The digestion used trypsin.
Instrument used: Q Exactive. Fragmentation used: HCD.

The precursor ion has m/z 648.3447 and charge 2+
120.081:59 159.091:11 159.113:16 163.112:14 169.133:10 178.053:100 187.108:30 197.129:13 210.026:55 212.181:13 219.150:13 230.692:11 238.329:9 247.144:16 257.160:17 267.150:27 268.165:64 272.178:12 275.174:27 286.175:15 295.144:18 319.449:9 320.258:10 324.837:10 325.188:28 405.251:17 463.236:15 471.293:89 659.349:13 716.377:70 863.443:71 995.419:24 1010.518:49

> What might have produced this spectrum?
#1 VSVFFGGMPVQK (confidence 0.99)

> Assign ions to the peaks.
y2+ 275.174; y4+ 471.293; y6+ 659.349; y7+ 716.377; y8+ 863.443; y9+ 1010.518; b2+ 187.108; b3+ 286.175; y2-H2O+ 257.160; b3-H2O+ 268.165; a2+ 159.113; internal-PV-CO 169.133; internal-PV 197.129; internal-VF-CO 219.150; internal-VF 247.144; internal-FF-CO 267.150; internal-FF 295.144; internal-PVQ 325.188; Imm-F 120.081

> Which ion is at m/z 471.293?
The annotation at m/z 471.293 is y4+, which stands for the last 4 residues (PVQK), charge 1+.

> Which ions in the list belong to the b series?
b2 and b3.

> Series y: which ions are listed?
y2, y4, y6, y7, y8 and y9.

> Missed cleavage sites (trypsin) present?
Missed sites: 0.